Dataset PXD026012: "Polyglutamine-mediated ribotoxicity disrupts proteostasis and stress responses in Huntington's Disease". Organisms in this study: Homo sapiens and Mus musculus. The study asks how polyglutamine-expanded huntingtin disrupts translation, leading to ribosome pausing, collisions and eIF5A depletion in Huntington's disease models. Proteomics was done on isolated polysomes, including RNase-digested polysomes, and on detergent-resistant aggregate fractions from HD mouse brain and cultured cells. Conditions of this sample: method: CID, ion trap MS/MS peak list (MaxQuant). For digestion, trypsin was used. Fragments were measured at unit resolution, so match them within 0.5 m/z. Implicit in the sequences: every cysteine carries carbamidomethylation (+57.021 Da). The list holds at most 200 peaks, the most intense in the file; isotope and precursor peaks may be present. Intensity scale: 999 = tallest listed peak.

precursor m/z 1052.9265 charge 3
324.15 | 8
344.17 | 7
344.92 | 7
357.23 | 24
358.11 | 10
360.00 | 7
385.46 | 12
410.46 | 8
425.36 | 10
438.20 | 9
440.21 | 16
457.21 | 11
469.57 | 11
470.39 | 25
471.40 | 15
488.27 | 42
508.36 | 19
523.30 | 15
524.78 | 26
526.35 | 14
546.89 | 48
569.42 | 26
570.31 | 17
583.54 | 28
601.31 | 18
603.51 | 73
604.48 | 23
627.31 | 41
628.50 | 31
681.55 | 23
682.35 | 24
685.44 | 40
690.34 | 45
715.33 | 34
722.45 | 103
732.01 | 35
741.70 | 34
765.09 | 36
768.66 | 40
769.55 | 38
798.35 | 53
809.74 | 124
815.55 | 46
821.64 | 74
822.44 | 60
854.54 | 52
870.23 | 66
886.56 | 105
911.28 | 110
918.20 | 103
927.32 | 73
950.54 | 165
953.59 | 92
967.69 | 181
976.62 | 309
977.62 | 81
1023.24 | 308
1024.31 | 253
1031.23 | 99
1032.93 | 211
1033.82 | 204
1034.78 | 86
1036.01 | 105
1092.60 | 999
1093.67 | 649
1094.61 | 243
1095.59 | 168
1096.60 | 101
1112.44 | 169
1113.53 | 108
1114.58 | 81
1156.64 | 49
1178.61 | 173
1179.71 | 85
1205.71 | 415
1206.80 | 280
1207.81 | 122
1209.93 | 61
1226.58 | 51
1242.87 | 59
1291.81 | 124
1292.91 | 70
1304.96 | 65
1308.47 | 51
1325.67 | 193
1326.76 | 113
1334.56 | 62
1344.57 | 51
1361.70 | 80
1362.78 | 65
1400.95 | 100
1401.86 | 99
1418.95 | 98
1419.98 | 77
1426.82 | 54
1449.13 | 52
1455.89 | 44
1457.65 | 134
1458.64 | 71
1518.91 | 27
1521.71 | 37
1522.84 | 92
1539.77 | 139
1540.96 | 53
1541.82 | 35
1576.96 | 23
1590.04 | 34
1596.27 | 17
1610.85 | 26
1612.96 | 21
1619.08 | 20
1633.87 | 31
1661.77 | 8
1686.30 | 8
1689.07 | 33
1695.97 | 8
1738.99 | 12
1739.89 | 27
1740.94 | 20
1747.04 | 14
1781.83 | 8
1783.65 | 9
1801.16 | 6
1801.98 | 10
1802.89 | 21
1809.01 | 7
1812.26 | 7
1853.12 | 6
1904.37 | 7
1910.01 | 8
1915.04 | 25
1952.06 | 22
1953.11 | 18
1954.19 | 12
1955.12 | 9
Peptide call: NDEELNK(carb)LLGGVTIAQGGVLPNIQAVLLPK
Match confidence: more likely than not
Not ruled out: (carb)-NDEELNKLLGGVTIAQGGVLPNIQAVLLPK [less likely]
Precursor neutral mass: 3155.758 Da
Identified fragments for the first candidate:
357.23 y3
470.39 y4
488.27 b4
546.89 y10^2
569.42 y5
603.51 y11^2
681.55 y13^2
715.33 b6
809.74 y16^2
918.20 b18-18^2
967.69 b19-18^2
976.62 b19^2
1023.24 y21^2
1032.93 b20^2
1092.60 y10
1093.67 y10 isotope
1112.44 b9
1113.53 b9 isotope
1205.71 y11
1206.80 y11 isotope
1226.58 b11
1325.67 b12
1326.76 b12 isotope
1361.70 y13
1362.78 y13 isotope
1400.95 b27^2
1418.95 y14
1419.98 y14 isotope
1426.82 b13
1457.65 b28^2
1522.84 b14-17
1539.77 b14
1540.96 b14 isotope
1610.85 b15
1952.06 b19
1953.11 b19 isotope